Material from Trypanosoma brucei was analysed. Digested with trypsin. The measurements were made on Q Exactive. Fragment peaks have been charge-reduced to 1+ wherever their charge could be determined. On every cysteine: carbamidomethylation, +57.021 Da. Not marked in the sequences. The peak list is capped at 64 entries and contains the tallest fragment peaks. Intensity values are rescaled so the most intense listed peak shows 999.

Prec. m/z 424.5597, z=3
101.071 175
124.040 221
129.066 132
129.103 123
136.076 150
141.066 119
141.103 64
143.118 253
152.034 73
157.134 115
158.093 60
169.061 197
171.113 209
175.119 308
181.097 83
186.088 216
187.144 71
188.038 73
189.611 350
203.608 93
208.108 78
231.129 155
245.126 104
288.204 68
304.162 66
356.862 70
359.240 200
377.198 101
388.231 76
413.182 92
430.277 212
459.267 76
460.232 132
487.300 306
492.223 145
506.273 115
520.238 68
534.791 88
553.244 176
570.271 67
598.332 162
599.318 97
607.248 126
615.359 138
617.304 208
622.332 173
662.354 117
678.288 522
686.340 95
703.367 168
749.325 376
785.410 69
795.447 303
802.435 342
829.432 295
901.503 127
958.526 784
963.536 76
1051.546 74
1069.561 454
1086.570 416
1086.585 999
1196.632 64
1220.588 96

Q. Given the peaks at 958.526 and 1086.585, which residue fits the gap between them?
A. The match is glutamine (Q): gap 128.059, residue mass 128.059.

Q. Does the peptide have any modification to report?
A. No, none to report.

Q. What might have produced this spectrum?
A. GQQGVVSRPGMR
Posterior probability: 0.99

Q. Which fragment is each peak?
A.
175.119,y1
460.232,y4
703.367,y6
802.435,y7
901.503,y8
958.526,y9
1086.585,y10
186.088,b2
686.340,y6-17
785.410,y7-17
1069.561,y10-17
534.791,y10-18^2+
1196.632,y11-18
169.061,b2-17
158.093,a2
101.071,Imm-Q

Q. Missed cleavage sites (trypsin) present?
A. No.

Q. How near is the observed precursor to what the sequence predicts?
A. Error in ppm: +0.7 (calculated m/z 424.5594).

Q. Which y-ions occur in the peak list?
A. y1, y4, y6, y7, y8, y9 and y10.

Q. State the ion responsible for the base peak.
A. The peak at m/z 1086.585 belongs to y10, i.e. the last 10 residues (QGVVSRPGMR), charge 1+.